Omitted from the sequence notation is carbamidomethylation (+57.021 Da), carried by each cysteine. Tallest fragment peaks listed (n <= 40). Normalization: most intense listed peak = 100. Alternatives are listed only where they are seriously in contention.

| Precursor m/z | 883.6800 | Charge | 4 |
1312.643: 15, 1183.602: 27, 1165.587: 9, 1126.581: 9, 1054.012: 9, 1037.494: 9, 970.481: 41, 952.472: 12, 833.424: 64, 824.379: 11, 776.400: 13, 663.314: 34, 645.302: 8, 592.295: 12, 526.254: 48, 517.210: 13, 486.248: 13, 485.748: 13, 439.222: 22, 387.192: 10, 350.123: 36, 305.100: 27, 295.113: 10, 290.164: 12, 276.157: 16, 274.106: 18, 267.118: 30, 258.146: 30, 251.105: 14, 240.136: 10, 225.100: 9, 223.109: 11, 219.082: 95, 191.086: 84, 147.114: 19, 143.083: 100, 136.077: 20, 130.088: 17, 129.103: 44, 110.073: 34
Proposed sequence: SMMYSGELKFEKRTMSAQ[Deamidated]IEGGVHGLHSYEK
Posterior probability: 0.45
Also possible: SMMYSGELKFEKRTMSAQIEGGVHGLHSYEK via the M+1 peak (confidence 0.45)
The 1 Da shift has two readings: isotope or deamidation.
Protein: Inosine-5'-monophosphate dehydrogenase 1 (IMPDH1, P20839) | Protein positions: 481-511
Labelled peaks, assuming the first:
| m/z | ion |
|---|---|
| 147.114 | y1 |
| 276.157 | y2 |
| 439.222 | y3 |
| 526.254 | y4 |
| 663.314 | y5 |
| 776.400 | y6 |
| 833.424 | y7 |
| 970.481 | y8 |
| 485.748 | y8²⁺ |
| 1126.581 | y10 |
| 1183.602 | y11 |
| 592.295 | y11²⁺ |
| 1312.643 | y12 |
| 219.082 | b2 |
| 350.123 | b3 |
| 129.103 | y1-H2O |
| 130.088 | y1-NH3 |
| 258.146 | y2-H2O |
| 645.302 | y5-H2O |
| 952.472 | y8-H2O |
| 1165.587 | y11-H2O |
| 191.086 | a2 |
| 223.109 | int. YS-CO |
| 225.100 | int. HS |
| 251.105 | int. YS |
| 267.118 | int. MY-CO |
| 274.106 | int. SGE |
| 295.113 | int. MY |
| 387.192 | int. SGEL |
| 517.210 | int. HSYE |
| 110.073 | imm H |
| 136.077 | imm Y |
| 486.248 | y8²⁺ iso1 |

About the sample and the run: Material from Homo sapiens was analysed. Digest: trypsin. Spectra were acquired by HCD fragmentation.